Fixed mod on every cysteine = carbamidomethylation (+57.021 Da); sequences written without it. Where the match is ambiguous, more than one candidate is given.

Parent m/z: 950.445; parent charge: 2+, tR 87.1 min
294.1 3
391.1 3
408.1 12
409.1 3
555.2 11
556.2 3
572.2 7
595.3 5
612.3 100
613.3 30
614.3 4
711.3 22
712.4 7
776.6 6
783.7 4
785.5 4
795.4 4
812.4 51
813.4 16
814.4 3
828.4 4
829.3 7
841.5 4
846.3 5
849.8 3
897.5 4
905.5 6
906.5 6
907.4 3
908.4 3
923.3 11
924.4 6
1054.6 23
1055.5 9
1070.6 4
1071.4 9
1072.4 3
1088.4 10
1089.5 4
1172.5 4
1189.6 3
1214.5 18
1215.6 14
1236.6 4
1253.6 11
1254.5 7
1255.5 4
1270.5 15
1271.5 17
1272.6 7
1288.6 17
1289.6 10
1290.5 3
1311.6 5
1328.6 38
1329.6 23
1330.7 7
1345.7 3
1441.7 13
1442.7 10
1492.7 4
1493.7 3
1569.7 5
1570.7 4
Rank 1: NSEQLNCLETVGFNFK [high, 99%]
Molecular formula: C82H126N22O28S
Intensity explained: 85%
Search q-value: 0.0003
Protein match: DNA ligase (ligA, Q601T8)
Position in protein: 592-607
Protein's organism: Mesomycoplasma hyopneumoniae
Order not fixed by the main ion series: N1-S2, L8-E9, F15-K16
Peak annotations:
294.1 y2+
408.1 y3+
612.3 y5+
711.3 y6+
812.4 y7+
1054.6 y9+
1214.5 y10+
1328.6 y11+
1441.7 y12+
1569.7 y13+
785.5 y13++
849.8 y14++
572.2 b5+
846.3 b7+
1088.4 b9+
1189.6 b10+
1288.6 b11+
1345.7 b12+
1492.7 b13+
391.1 y3-NH3+
595.3 y5-NH3+
795.4 y7-NH3+
1311.6 y11-NH3+
828.4 b7-H2O+
829.3 b7-NH3+
1070.6 b9-H2O+
1071.4 b9-NH3+
1172.5 b10-NH3+
1270.5 b11-H2O+
1271.5 b11-NH3+
555.2 y4+ or b5-NH3+
409.1 y3+ iso1
613.3 y5+ iso1
712.4 y6+ iso1
813.4 y7+ iso1
1055.5 y9+ iso1
1072.4 b9-NH3+ iso1
1089.5 b9+ iso1
1215.6 y10+ iso1
1272.6 b11-NH3+ iso1
1289.6 b11+ iso1
1329.6 y11+ iso1
1442.7 y12+ iso1
1493.7 b13+ iso1
1570.7 y13+ iso1

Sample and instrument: The study's record names Mesomycoplasma hyopneumoniae 232 and Mycoplasma feriruminatoris. The sample: strain: 232; material: cells; medium: Hayflick medium without glucose with 0.5% sodium pyruvate; time: 48 h growth. The proteins underwent trypsin digestion. Instrument: LTQ Orbitrap Velos; fragmentation: CID. Fragments were measured at unit resolution, so match them within 0.5 m/z.